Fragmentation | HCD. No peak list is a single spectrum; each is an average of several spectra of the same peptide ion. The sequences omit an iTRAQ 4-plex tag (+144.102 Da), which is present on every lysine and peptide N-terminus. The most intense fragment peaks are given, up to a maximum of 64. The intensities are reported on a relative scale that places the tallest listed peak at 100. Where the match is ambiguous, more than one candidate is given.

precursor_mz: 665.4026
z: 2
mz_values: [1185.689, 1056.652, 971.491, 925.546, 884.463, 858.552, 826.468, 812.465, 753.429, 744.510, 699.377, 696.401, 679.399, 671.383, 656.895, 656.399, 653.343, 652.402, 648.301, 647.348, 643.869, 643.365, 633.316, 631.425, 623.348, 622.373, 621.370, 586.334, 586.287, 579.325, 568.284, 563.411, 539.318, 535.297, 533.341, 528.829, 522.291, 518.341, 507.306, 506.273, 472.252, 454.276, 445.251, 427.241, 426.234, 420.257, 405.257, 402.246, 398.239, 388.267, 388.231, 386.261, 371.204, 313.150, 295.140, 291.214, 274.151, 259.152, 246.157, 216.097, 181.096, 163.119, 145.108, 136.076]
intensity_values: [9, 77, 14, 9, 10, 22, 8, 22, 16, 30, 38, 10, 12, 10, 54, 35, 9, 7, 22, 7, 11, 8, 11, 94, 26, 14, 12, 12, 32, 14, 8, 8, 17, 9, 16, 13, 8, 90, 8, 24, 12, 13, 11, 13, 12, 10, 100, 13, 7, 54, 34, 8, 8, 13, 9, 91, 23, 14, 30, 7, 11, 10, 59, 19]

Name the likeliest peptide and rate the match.
EPTNILINK, 0.99

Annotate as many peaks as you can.
291.21 → y(1)
405.26 → y(2)
518.34 → y(3)
631.43 → y(4)
744.51 → y(5)
858.55 → y(6)
1056.65 → y(8)
528.83 → y(8)²⁺
274.15 → b(1)
371.20 → b(2)
472.25 → b(3)
699.38 → b(5)
812.47 → b(6)
925.55 → b(7)
388.23 → y(2)-NH3
568.28 → b(4)-H2O
246.16 → a(1)
671.38 → a(5)
656.40 → parent-H2O²⁺
216.10 → TN internal
295.14 → PTN-H2O internal
313.15 → PTN internal
426.23 → PTNI internal
539.32 → PTNIL internal
652.40 → PTNILI internal
145.11 → whole tag
656.90 → parent-H2O²⁺ iso1